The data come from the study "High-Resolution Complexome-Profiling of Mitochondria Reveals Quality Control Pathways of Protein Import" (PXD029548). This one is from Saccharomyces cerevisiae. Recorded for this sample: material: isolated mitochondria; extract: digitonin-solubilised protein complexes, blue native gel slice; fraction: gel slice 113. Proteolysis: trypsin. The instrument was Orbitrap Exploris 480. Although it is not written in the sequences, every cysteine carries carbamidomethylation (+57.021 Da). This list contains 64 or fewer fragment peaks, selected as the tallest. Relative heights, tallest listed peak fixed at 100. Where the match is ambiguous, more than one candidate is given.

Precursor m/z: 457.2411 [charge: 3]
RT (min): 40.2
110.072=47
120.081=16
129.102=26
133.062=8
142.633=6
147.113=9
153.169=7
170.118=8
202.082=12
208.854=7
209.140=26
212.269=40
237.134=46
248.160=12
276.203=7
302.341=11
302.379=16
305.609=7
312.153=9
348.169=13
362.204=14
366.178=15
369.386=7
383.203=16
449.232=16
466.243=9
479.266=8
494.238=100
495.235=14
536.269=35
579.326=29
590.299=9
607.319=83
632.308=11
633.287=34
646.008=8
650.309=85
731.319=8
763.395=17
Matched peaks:
- 147.113: y1
- 248.160: y2
- 362.204: y3
- 449.232: y4
- 536.269: y5
- 650.309: y6
- 763.395: y7
- 237.134: b2
- 366.178: b3
- 494.238: b4
- 607.319: b5
- 129.102: y1-H2O
- 632.308: y6-H2O
- 633.287: y6-NH3
- 348.169: b3-H2O
- 590.299: b5-NH3
- 209.140: a2
- 466.243: a4
- 579.326: a5
- 202.082: internal-NS
- 110.072: imm. H
Candidate sequences:
- HVEQLLNSSNTK	very high, 99%
Modified residues: none
Formula: C57H96N18O21
Share of listed intensity explained: 76%
Backbone bonds with an ion: 10 of 11
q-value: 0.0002
Taxon: Saccharomyces cerevisiae
Precursor neutral mass: 1368.701 Da